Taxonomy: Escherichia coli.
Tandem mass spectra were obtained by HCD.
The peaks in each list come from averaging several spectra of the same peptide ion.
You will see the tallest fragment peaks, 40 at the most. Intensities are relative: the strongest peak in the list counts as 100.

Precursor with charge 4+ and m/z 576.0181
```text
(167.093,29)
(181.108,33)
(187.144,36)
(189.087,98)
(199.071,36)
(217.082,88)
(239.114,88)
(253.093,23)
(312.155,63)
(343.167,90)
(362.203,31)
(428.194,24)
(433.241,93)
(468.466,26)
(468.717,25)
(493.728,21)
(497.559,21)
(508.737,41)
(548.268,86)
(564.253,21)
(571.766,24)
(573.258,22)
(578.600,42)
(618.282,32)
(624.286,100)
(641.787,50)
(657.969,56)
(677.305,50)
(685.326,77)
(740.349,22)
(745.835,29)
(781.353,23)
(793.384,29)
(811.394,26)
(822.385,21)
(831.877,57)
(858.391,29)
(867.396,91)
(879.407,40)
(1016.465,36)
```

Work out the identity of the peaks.
y4 = 362.203, y5 +A = 433.241, y6 +D = 548.268, y7 +H = 685.326, y7++ = 343.167, y8 +H = 822.385, y9 +G = 879.407, y10 +H = 1016.465, y10++ = 508.737, y11++ +E = 573.258, y12++ +H = 641.787, y12+++ = 428.194, y13++ +A = 677.305, y14++ +H = 745.835, y14+++ = 497.559, y15++ +A = 781.353, y16++ +T = 831.877, y17++ +A = 867.396, y17+++ = 578.600, y18+++ +H = 624.286, y19+++ +T = 657.969, y19++++ = 493.728, b2 +DT = 217.082, b8 = 811.394, y11-H2O++ = 564.253, y17-H2O++ = 858.391, b2-H2O = 199.071, b3-H2O = 312.155, b8-H2O = 793.384, a2 = 189.087, p-NH3++++ = 571.766, int TH = 239.114, int HD = 253.093

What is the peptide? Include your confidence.
DTLTHATAHAHEHGHHDAGGTK (prob. 99%)